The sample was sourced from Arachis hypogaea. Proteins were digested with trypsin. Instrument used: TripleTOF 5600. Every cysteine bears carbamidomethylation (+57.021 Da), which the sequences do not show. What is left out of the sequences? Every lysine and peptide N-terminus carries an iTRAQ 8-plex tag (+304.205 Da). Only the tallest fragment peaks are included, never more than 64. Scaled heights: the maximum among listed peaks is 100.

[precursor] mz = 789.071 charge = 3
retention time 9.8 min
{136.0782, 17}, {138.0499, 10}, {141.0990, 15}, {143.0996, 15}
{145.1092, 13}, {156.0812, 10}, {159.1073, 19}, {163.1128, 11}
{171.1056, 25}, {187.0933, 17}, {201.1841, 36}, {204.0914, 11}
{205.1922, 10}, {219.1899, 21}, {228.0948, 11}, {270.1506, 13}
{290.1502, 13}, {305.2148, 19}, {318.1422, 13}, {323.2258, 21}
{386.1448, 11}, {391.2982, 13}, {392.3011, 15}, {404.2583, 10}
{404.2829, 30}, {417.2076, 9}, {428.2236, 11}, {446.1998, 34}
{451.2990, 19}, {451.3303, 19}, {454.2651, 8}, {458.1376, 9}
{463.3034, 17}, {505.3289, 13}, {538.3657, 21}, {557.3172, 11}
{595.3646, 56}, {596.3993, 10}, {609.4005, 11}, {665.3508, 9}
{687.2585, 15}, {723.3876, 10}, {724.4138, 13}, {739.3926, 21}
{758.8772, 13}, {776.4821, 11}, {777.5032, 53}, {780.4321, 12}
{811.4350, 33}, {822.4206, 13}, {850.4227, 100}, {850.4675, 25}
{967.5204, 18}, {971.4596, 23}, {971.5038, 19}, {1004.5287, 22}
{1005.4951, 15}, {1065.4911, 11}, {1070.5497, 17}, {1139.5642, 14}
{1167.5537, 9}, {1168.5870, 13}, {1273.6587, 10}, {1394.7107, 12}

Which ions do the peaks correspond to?
mz,ion
595.3646,y3 +GSK
724.4138,y4 +E
811.4350,y5 +S
971.4596,y6 +C
1070.5497,y7 +V
404.2829,b1 +V
505.3289,b2 +T
665.3508,b3 +C
850.4227,b5 +GQ
1004.5287,b7 +PG
1167.5537,b8 +Y
1394.7107,b10 +QV
318.1422,PGY internal
446.1998,QPGY internal
136.0782,imm(Y)

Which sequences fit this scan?
#1 VTCGQPGYQVCSEGSK, 0.99

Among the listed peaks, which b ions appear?
b1, b2, b3, b5, b7, b8 and b10.

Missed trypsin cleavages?
It has none.